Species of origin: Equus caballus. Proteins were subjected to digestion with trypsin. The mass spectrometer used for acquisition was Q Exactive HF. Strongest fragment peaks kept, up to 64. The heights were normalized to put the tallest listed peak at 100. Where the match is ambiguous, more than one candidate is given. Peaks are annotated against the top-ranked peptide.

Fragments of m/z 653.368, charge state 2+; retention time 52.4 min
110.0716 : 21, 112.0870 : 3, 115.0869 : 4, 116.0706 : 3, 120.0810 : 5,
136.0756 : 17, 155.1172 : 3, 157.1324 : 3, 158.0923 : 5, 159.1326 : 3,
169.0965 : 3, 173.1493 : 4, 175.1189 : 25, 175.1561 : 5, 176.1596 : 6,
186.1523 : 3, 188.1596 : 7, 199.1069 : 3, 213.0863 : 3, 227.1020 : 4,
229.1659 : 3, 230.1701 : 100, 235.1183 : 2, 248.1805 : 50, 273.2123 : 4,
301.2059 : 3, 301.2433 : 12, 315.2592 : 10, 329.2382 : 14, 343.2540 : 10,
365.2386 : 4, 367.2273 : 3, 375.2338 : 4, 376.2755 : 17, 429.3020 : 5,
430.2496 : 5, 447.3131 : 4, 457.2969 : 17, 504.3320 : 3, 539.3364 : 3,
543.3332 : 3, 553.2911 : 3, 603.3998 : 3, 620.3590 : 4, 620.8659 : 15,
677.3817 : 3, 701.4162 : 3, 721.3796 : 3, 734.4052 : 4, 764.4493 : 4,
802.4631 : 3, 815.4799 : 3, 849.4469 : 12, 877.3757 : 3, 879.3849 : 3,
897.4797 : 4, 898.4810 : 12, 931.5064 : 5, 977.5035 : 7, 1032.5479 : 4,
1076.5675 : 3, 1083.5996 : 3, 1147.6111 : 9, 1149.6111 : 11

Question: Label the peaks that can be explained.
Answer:
175.1189	y_1 +R
375.2338	y_3 +TV
849.4469	y_7
977.5035	y_8 +Q
329.2382	b_1 +(+229.16)-V
457.2969	b_2 +Q
701.4162	b_4 +PF
802.4631	b_5 +T
931.5064	b_6 +E
1032.5479	b_7 +T
158.0923	y_1-NH3
301.2433	a_1
429.3020	a_2
112.0870	immonium R-NH3
120.0810	immonium F
230.1701	intact tag

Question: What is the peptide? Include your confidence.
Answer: (+229.16)-VQPFTETVR (high, 99%)

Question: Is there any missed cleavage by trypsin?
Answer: None were missed.

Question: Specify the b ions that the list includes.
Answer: b1, b2, b4, b5, b6 and b7.